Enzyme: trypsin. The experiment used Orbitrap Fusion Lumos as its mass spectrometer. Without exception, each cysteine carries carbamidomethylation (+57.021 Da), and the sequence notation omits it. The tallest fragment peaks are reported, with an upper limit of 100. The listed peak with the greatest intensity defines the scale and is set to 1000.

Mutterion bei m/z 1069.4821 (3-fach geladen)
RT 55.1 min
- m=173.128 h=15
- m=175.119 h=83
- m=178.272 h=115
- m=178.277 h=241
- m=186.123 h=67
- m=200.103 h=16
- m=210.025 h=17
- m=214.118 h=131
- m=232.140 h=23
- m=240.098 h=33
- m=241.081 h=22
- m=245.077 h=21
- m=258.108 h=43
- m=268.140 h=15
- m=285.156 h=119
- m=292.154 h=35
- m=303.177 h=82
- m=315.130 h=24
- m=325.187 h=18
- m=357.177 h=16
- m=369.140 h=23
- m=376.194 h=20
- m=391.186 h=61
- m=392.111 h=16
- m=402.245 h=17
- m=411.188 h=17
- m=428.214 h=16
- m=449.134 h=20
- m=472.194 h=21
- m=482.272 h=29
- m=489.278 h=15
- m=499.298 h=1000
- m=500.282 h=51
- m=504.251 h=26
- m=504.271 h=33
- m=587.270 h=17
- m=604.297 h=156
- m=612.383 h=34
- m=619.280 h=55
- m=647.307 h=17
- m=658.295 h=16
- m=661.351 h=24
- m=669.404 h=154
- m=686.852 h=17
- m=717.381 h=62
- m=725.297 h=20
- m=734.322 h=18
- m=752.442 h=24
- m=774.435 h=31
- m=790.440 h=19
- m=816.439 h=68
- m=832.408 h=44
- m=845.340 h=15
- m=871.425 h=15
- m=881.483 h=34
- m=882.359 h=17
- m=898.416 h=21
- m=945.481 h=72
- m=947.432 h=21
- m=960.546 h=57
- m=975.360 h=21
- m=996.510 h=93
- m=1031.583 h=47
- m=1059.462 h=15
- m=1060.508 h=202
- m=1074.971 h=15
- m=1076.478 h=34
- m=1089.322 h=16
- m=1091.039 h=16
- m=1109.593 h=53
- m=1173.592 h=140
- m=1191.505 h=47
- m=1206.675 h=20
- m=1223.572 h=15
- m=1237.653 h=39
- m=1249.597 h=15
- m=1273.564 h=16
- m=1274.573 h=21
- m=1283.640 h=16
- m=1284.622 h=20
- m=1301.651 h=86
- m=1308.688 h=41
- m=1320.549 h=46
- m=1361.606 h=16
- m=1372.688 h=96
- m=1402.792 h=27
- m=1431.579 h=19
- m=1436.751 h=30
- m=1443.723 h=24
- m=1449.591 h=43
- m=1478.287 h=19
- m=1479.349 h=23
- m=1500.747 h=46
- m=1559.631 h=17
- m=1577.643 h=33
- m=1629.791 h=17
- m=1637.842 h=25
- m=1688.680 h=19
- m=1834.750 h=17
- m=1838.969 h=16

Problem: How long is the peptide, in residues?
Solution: Peptide length = 28 residues.

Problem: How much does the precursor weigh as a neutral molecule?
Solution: 3205.424 Da [(m/z − 1.00728) × 3].

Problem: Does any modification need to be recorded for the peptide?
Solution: Yes. Reportable: oxidation on M22.

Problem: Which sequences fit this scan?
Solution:
1. RNVAYIDDEDEEQEGAAQLDEM[+15.9949]GLPVQR (90%)

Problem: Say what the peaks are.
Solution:
175.119: y1
186.123: int. NV-28
200.103: int. AQ
214.118: int. NV
240.098: int. EQ-18
245.077: int. DE
258.108: int. EQ
285.156: int. NVA
303.177: y2
315.130: int. QEG
325.187: int. PVQ
357.177: int. QLD
392.111: int. DEM[+15.9949]
402.245: y3
428.214: int. AQLD
449.134: int. DEM[+15.9949]G
482.272: y4-17
499.298: y4
612.383: y5
669.404: y6
686.852: y12^2
752.442: y7-64
816.439: y7
845.340: b14-17^2
881.483: y8-64
945.481: y8
996.510: y9-64
1060.508: y9
1109.593: y10-64
1173.592: y10
1237.653: y11-64
1283.640: y11-18
1284.622: y11-17
1301.651: y11
1308.688: y12-64
1372.688: y12
1436.751: y14-64
1443.723: y13
1500.747: y14
1629.791: y15